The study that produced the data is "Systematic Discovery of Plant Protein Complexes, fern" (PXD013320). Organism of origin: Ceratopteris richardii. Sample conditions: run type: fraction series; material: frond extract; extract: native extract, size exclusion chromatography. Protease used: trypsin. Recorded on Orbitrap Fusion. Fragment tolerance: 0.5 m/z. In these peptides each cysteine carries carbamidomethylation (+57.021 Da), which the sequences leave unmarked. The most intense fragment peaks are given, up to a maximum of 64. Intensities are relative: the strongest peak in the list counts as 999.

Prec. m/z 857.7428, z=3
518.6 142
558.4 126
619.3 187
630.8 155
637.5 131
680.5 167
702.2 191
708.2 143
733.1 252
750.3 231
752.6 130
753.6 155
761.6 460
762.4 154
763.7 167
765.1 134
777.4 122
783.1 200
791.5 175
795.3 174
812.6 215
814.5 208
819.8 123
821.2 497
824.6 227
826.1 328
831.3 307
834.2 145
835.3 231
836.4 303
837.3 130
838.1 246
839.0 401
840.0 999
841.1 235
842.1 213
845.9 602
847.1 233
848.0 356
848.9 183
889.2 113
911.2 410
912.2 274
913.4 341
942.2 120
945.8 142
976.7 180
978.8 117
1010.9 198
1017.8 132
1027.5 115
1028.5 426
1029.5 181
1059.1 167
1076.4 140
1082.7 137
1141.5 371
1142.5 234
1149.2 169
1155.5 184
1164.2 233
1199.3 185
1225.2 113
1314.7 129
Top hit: QFGTEQGKPETQVIDYMTQQSR
Chance of being right: 0.90
Chemical formula: C109H171N31O39S
Calculated mass: 2570.2071 Da
Precursor error: -0.2 ppm
Intensity explained: 20%
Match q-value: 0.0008
Organism: Ceratopteris richardii
Measured neutral mass: 2570.207 Da
Order not fixed by the main ion series: Q1-V13
Marked peaks:
- 619.3: y5
- 750.3: y6
- 911.2: b16++
- 913.4: y7
- 1027.5: b18++
- 1028.5: y8
- 1029.5: y8 isotope
- 1141.5: y9
- 1142.5: y9 isotope
- 1155.5: b20++
- 1199.3: b21++